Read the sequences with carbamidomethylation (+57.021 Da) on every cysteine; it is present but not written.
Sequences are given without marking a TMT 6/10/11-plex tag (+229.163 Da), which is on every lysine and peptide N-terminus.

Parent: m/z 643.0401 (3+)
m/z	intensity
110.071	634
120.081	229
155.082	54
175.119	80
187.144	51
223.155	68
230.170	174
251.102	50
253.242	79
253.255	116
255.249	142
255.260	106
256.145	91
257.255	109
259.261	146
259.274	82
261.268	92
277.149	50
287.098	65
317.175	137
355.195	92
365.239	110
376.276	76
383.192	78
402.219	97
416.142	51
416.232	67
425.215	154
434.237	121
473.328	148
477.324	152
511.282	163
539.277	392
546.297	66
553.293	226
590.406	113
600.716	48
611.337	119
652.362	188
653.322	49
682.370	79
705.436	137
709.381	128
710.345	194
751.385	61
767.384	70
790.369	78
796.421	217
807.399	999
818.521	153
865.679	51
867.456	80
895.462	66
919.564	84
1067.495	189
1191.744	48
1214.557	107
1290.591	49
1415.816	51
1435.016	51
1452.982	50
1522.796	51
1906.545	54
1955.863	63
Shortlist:
1) ADHVGWLTLDLTK, 0.99
Error: +0.2 ppm; Backbone bonds with an ion: 11 of 12; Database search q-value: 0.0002; Precursor neutral mass: 1926.098 Da; Residues the ladder does not order: A1-D2
Ions assigned:
110.071	634	imm. H
120.081	229	unassigned
155.082	54	unassigned
175.119	80	unassigned
187.144	51	unassigned
223.155	68	unassigned
230.170	174	tag ion
251.102	50	unassigned
253.242	79	unassigned
253.255	116	unassigned
255.249	142	unassigned
255.260	106	unassigned
256.145	91	unassigned
257.255	109	unassigned
259.261	146	unassigned
259.274	82	unassigned
261.268	92	unassigned
277.149	50	b3 2+
287.098	65	unassigned
317.175	137	unassigned
355.195	92	b5 2+
365.239	110	unassigned
376.276	76	y1
383.192	78	unassigned
402.219	97	unassigned
416.142	51	unassigned
416.232	67	b2
425.215	154	unassigned
434.237	121	unassigned
473.328	148	unassigned
477.324	152	y2
511.282	163	unassigned
539.277	392	unassigned
546.297	66	b8-H2O 2+
553.293	226	b3
590.406	113	y3
600.716	48	unassigned
611.337	119	unassigned
652.362	188	b4
653.322	49	unassigned
682.370	79	unassigned
705.436	137	y4
709.381	128	b5
710.345	194	unassigned
751.385	61	unassigned
767.384	70	unassigned
790.369	78	unassigned
796.421	217	unassigned
807.399	999	unassigned
818.521	153	y5
865.679	51	unassigned
867.456	80	unassigned
895.462	66	b6
919.564	84	y6
1067.495	189	unassigned
1191.744	48	unassigned
1214.557	107	unassigned
1290.591	49	unassigned
1415.816	51	unassigned
1435.016	51	unassigned
1452.982	50	unassigned
1522.796	51	unassigned
1906.545	54	unassigned
1955.863	63	unassigned

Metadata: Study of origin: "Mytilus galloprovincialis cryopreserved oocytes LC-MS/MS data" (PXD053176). The sample was taken from Mytilus galloprovincialis. The sample: material: oocytes; multiplexed conditions: seawater control, DMSO 1.5 M, ethylene glycol 1.5 M, each cryoprotectant with flash freezing or monitored slow freezing; fraction: 6. Proteins were subjected to digestion with trypsin. The spectra were recorded on LTQ Orbitrap Elite.